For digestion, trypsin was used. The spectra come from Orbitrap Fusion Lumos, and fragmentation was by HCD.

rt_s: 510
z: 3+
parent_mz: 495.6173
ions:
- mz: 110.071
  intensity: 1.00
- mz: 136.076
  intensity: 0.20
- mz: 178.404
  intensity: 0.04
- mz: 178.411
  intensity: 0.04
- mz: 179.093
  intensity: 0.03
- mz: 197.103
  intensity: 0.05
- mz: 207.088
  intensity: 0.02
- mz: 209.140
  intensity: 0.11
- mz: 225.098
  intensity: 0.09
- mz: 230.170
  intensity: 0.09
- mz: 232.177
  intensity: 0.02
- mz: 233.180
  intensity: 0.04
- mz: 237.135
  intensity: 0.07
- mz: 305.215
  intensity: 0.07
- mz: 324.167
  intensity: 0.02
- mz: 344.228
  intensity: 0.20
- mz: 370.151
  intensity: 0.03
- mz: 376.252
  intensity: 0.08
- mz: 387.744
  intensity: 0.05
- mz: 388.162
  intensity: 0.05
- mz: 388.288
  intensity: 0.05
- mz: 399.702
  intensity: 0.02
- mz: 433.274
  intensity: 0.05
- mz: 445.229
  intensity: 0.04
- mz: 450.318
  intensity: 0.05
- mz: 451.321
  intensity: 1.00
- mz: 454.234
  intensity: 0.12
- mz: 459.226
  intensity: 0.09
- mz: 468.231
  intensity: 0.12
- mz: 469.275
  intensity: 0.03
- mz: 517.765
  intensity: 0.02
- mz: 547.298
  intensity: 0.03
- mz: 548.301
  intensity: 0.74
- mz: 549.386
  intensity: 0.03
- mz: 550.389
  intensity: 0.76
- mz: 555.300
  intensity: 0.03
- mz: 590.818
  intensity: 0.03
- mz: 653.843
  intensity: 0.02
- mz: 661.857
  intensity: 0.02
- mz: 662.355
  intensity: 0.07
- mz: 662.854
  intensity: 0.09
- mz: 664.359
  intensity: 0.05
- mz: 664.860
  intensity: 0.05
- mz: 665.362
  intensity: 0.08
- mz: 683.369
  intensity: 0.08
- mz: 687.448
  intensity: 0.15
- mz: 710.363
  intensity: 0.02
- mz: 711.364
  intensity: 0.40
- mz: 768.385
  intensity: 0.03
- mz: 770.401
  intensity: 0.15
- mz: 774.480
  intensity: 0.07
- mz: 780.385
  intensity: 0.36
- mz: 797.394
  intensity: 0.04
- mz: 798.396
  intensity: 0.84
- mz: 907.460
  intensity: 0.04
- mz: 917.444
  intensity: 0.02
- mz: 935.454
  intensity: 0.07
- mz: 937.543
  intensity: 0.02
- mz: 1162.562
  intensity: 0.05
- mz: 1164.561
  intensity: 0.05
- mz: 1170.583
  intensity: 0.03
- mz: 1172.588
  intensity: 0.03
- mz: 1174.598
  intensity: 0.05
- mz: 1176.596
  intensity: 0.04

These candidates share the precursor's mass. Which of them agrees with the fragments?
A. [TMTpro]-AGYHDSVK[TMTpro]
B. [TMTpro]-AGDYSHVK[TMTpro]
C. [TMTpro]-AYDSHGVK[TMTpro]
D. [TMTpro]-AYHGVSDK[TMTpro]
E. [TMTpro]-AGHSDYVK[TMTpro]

B, which is [TMTpro]-AGDYSHVK[TMTpro].

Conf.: 99%
Peak labels: 451.321: y1+, 550.389: y2+, 687.448: y3+, 344.228: y3++, 774.480: y4+, 387.744: y4++, 937.543: y5+, 469.275: y5++, 555.300: y7++, 376.252: b1+, 433.274: b2+, 548.301: b3+, 711.364: b4+, 798.396: b5+, 935.454: b6+, 468.231: b6++, 517.765: b7++, 780.385: b5-H2O+, 917.444: b6-H2O+, 459.226: b6-H2O++, 683.369: a4+, 770.401: a5+, 907.460: a6+, 197.103: internal SH-CO, 207.088: internal SH-H2O, 209.140: internal HV-CO, 225.098: internal SH, 237.135: internal HV, 324.167: internal SHV, 370.151: internal YSH-H2O, 388.162: internal YSH, 110.071: imm H, 136.076: imm Y, 305.215: cleaved tag